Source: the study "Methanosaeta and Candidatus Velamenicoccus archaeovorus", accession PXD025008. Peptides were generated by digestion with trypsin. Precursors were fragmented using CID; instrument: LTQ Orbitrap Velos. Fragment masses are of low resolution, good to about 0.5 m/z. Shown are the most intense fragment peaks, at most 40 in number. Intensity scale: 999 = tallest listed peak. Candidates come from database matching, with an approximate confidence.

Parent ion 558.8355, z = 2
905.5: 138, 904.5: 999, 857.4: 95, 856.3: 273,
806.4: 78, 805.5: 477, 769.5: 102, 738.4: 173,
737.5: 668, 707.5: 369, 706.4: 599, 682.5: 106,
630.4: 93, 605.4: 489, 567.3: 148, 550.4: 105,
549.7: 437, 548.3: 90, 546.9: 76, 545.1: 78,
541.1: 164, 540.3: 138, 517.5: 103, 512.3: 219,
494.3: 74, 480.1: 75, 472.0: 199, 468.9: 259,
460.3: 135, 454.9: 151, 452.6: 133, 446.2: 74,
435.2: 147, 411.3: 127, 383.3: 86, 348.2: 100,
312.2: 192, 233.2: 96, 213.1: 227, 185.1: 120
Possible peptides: {"LVVVTGLSGSGK": "99%"}
Chemical formula: C49H89N13O16; Monoisotopic mass: 1115.6550 Da; Explained intensity: 57%
Fragment assignments: y4 = 348.2, y5 = 435.2, y6 = 548.3, y7 = 605.4, y8 = 706.4, y9 = 805.5, y10 = 904.5, b2 = 213.1, b3 = 312.2, b4 = 411.3, b5 = 512.3, b7 = 682.5, b8 = 769.5, b5-H2O = 494.3, a2 = 185.1, a4 = 383.3, precursor-H2O++ = 549.7, y9 M+1 = 806.4, y10 M+1 = 905.5